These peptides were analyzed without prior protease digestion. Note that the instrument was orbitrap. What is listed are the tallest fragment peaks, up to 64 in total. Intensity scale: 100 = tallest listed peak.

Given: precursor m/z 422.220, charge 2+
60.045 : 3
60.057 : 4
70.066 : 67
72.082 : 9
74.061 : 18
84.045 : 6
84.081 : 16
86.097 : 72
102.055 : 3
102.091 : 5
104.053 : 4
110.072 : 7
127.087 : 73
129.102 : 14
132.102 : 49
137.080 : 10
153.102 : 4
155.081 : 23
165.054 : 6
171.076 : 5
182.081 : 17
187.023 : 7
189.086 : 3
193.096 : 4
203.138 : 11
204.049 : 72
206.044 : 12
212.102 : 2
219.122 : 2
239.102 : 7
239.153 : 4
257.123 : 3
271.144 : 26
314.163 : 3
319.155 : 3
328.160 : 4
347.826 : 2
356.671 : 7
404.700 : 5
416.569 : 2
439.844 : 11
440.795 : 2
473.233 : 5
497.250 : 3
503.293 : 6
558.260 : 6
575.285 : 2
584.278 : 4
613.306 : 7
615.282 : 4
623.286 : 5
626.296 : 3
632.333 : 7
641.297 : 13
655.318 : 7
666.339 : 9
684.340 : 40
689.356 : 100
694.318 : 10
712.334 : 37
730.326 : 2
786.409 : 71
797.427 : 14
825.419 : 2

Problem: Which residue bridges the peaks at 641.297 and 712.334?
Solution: Delta = 71.037; match: alanine (A) (residue mass 71.037).

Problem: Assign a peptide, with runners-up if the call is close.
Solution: {"GPGERGSAL": "99%"}

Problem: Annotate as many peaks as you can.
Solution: 60.045 S immonium, 70.066 P immonium, 84.045 E-18 immonium, 86.097 L/I immonium, 102.055 E immonium, 127.087 a2, 132.102 y1, 155.081 b2, 203.138 y2, 212.102 b3, 356.671 b8^2, 497.250 b5, 503.293 y5, 584.278 PGERGS internal, 613.306 a7, 623.286 b7-18, 632.333 y6, 641.297 b7, 684.340 a8, 689.356 y7, 694.318 b8-18, 712.334 b8, 786.409 y8

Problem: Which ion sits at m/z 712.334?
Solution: That's b8 at m/z 712.334, in other words the first 8 residues (GPGERGSA), charge 1+.

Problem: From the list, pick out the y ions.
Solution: y1, y2, y5, y6, y7 and y8.

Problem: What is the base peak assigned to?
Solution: For m/z 689.356, the assignment is y7: the last 7 residues (GERGSAL), charge 1+.